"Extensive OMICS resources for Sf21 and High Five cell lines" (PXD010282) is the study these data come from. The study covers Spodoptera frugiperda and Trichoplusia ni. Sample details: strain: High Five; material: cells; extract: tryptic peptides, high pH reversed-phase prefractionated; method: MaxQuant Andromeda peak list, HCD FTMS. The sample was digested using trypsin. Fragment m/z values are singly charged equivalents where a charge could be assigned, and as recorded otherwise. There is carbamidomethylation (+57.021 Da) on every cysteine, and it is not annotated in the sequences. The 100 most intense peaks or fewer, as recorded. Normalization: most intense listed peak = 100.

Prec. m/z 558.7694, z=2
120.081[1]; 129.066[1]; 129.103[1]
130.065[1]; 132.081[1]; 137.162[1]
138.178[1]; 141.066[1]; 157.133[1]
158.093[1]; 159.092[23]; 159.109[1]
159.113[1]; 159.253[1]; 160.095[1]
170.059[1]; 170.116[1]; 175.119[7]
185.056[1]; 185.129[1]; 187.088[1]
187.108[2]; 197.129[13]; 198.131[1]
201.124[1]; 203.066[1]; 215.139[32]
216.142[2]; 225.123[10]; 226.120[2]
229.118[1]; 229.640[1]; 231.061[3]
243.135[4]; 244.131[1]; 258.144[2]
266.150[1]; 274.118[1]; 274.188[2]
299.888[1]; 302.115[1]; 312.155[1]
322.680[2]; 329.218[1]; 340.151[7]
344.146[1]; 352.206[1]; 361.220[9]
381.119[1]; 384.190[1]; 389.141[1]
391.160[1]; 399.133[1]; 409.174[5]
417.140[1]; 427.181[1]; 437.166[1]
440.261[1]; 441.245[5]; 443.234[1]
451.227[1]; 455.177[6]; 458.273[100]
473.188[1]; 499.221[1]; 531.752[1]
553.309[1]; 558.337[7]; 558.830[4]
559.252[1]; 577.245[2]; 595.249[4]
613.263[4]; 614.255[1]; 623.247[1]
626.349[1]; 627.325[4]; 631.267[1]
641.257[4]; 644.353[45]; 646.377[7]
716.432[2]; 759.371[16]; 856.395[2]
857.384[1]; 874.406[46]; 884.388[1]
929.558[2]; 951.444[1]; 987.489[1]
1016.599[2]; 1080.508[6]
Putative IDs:
- ELDDWPSVR: 0.99
Molecular formula: C49H73N13O17; Monoisotopic mass: 1115.5247 Da; Error: -0.4 ppm; Bonds covered: 7 of 8; Protein match: ATP-dependent Clp protease ATP-binding subunit clpX-like, mitochondrial isoform X4 (LOC113493766, A0A7E5VGX8); Position in protein: 568-576
Interpreted peaks:
mz,ion
175.119,y(1)+ +R
274.188,y(2)+ +V
361.220,y(3)+ +S
458.273,y(4)+ +P
229.640,y(4)++
644.353,y(5)+ +W
322.680,y(5)++
874.406,y(7)+ +DD
987.489,y(8)+ +L
243.135,b(2)+ +EL
473.188,b(4)+ +DD
158.093,y(1)-NH3+
440.261,y(4)-H2O+
441.245,y(4)-NH3+
627.325,y(5)-NH3+
856.395,y(7)-H2O+
857.384,y(7)-NH3+
225.123,b(2)-H2O+
340.151,b(3)-H2O+
455.177,b(4)-H2O+
641.257,b(5)-H2O+
215.139,a(2)+
159.113,internal-SV-CO
187.108,internal-SV
201.124,internal-LD-CO
203.066,internal-DD-CO
229.118,internal-LD
231.061,internal-DD
274.118,internal-DW-CO
302.115,internal-DW
344.146,internal-LDD
417.140,internal-DDW
159.092,W immonium
216.142,a(2)+ 13C